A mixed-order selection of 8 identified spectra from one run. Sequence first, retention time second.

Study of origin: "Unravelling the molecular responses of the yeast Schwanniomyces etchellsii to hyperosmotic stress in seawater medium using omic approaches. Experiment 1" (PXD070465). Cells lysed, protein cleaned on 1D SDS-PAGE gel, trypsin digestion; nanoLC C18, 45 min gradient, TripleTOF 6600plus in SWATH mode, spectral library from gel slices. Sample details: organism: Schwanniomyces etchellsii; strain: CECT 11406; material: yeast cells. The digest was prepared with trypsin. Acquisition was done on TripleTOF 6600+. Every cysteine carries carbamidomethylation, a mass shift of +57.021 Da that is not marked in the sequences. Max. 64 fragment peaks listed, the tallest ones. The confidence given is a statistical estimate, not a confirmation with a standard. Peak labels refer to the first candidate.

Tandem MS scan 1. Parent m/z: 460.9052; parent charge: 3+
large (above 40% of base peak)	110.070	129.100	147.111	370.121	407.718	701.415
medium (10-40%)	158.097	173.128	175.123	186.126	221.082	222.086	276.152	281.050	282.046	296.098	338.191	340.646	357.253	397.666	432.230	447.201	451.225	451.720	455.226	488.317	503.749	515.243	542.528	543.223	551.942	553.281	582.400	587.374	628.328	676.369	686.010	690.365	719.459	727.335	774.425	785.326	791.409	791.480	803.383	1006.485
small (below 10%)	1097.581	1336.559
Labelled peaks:
H immonium 110.07
y1-H2O 129.10
y1 147.11
y6 701.42
b7++ 397.67
y2 276.15
b9++ 503.75
b5 543.22
precursor-NH3+++ 455.23
b8++ 447.20
b10++ 553.28
b6++ 340.65
y4 488.32
y5 587.37
b9 1006.49
Leading candidate: HGQGYHNVIVEK
Match confidence: 99%
Elution time: 6.3 minutes

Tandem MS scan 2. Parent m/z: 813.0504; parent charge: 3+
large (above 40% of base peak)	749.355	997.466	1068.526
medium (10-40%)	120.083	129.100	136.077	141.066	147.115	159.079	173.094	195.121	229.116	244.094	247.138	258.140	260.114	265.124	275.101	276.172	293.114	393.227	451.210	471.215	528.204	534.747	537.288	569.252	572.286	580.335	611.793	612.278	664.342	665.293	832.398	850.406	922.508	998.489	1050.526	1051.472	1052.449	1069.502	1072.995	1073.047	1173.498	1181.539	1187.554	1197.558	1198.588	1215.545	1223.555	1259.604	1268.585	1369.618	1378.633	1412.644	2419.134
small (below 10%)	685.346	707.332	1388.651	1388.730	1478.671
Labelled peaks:
y6 749.36
y9 1068.53
y8 997.47
y10 1197.56
y7 850.41
F immonium 120.08
b2 293.11
y1 147.12
internal NE 244.09
b5-NH3 665.29
b11 1369.62
Y immonium 136.08
b2-H2O 275.10
y2-H2O 276.17
b8++ 534.75
y4 537.29
b10-H2O++ 611.79
b10-NH3++ 612.28
y7-H2O 832.40
b8-NH3 1051.47
b10-NH3 1223.56
y11 1268.59
Leading candidate: EYFKNEKETAEAFTPDGWFK
Match confidence: 99%
Elution time: 25.9 minutes

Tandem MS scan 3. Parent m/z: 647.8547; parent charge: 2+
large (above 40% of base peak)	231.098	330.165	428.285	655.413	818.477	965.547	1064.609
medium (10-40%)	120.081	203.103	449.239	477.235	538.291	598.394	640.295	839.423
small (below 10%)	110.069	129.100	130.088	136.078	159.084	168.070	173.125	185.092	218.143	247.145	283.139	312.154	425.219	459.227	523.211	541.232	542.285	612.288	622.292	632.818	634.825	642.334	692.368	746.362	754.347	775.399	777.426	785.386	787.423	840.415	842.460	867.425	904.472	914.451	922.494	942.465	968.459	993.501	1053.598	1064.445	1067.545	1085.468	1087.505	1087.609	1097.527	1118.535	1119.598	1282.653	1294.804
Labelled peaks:
b2 231.10
y9 965.55
y8 818.48
y7 655.41
b3 330.17
y4 428.29
y10 1064.61
a2 203.10
F immonium 120.08
b4 477.24
y6 598.39
b5 640.30
a4 449.24
Y immonium 136.08
b8 867.43
b3-H2O 312.15
internal VF 247.15
b4-H2O 459.23
b5-H2O 622.29
b7 754.35
y1-NH3 130.09
Leading candidate: TEVFYGGIPIAK
Match confidence: 99%
Elution time: 24.0 minutes

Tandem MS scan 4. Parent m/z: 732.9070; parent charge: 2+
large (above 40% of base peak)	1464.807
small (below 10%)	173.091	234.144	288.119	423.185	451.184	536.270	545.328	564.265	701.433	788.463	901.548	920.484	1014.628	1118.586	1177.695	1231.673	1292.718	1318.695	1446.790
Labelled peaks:
precursor 1464.81
y8 901.55
y7 788.46
y11 1292.72
y9 1014.63
b3 288.12
y10 1177.70
b4 451.18
b8 920.48
b5 564.27
b11 1231.67
a4 423.19
y5 545.33
y2 234.14
b12 1318.70
b2 173.09
b10 1118.59
a5 536.27
y6 701.43
Leading candidate: TADYILSRPTLSK
Match confidence: 99%
Elution time: 17.1 minutes

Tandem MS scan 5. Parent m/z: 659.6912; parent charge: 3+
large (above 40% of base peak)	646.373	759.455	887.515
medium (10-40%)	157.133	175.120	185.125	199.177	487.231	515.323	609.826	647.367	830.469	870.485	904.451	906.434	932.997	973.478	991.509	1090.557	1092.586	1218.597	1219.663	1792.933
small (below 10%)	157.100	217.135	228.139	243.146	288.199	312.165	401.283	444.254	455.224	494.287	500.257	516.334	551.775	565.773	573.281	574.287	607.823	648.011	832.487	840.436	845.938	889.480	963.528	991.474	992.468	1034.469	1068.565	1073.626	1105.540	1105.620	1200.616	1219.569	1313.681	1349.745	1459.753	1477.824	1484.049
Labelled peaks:
y8 887.52
y5 646.37
y6 759.46
y4 515.32
y16 1792.93
b8 904.45
b9-H2O 973.48
a2 157.13
y1 175.12
b10 1090.56
b12 1218.60
b9-H2O++ 487.23
y8-NH3 870.49
y3 401.28
internal NK 243.15
y2 288.20
y8++ 444.25
b11-NH3++ 565.77
b11++ 574.29
b9 991.47
b9 13C 992.47
y10 1073.63
b12-H2O 1200.62
b13-H2O 1313.68
y12 1349.75
y13 1477.82
Leading candidate: LANSNKFESVGALMNLIR
Match confidence: 99%
Elution time: 32.8 minutes

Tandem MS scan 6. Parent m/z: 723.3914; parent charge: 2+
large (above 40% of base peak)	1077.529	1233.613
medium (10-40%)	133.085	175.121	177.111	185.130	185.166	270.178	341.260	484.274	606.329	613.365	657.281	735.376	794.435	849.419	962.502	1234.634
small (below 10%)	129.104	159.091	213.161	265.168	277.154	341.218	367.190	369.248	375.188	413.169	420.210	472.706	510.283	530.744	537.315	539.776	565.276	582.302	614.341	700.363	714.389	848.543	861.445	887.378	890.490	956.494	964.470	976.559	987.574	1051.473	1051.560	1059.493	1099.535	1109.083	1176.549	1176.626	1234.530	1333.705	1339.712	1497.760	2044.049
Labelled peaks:
y11 1233.61
y9 1077.53
a2 185.17
y7 849.42
b5 484.27
y8 962.50
b3 270.18
y5 606.33
y6 735.38
y1 175.12
b2 213.16
b4 369.25
precursor-H2O++ 714.39
Leading candidate: IVGVDINEGFLNR
Match confidence: 99%
Elution time: 26.5 minutes

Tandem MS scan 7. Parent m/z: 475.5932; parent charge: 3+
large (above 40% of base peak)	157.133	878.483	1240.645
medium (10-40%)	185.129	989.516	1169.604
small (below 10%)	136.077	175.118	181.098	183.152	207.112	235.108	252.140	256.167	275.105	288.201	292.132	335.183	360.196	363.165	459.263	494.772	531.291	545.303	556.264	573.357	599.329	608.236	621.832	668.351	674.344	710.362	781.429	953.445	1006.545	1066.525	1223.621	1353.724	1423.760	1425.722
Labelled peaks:
y10 1240.65
y7 878.48
a2 157.13
b2 185.13
y9 1169.60
y8-NH3 989.52
y8 1006.55
internal AYQ 363.17
y2 288.20
internal AY-CO 207.11
internal AY 235.11
y5 668.35
y8-H2O++ 494.77
y4 531.29
internal YQ 292.13
b3 256.17
Y immonium 136.08
y10-NH3 1223.62
y1 175.12
y6 781.43
y11 1353.72
Leading candidate: AIAYQPLHNEIR
Match confidence: 99%
Elution time: 15.1 minutes

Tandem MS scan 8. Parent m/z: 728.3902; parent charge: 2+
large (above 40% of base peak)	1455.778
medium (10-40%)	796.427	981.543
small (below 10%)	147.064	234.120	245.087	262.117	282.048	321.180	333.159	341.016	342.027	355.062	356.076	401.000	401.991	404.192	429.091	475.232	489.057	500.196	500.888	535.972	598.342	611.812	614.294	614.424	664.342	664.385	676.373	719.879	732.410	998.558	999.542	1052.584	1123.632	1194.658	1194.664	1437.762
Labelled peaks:
precursor 1455.78
y7 796.43
y9 981.54
b4 404.19
y11 1123.63
b3 333.16
a2 234.12
b2 262.12
y3 321.18
b5 475.23
y12 1194.66
y10 1052.58
precursor-NH3++ 719.88
b10 998.56
b12++ 611.81
Leading candidate: NFAAAGKPQLHSSK
Match confidence: 99%
Elution time: 6.6 minutes